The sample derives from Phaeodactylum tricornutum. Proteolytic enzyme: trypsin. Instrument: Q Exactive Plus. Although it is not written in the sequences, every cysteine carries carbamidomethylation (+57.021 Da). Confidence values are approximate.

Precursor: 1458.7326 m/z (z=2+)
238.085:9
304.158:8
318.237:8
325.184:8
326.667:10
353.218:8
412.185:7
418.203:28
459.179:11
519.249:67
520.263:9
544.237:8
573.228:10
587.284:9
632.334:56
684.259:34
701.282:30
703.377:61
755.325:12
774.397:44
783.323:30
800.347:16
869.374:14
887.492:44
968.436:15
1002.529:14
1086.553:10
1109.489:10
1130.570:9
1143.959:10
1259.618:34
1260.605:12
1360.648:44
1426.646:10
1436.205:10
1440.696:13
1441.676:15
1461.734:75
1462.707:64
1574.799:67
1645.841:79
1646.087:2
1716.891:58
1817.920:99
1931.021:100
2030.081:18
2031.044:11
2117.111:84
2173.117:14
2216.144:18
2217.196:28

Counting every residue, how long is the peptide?
A total of 28 residues.

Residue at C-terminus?
Arginine, written R.

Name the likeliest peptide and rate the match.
{"AANDSNQVSVLTAALTTEQDIAALTNER": "99%"}

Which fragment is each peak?
y2+ at 304.158; y3+ at 418.203; b5+ at 459.179; y4+ at 519.249; b6+ at 573.228; y5+ at 632.334; b7-NH3+ at 684.259; b7+ at 701.282; y6+ at 703.377; y7+ at 774.397; b8-NH3+ at 783.323; b8+ at 800.347; b9-H2O+ at 869.374; y8+ at 887.492; b10-H2O+ at 968.436; y9+ at 1002.529; y10+ at 1130.570; y11+ at 1259.618; y12+ at 1360.648; y13+ at 1461.734; y14+ at 1574.799; y15+ at 1645.841; y16+ at 1716.891; y17+ at 1817.920; y18+ at 1931.021; y19+ at 2030.081; y20+ at 2117.111; y21+ at 2216.144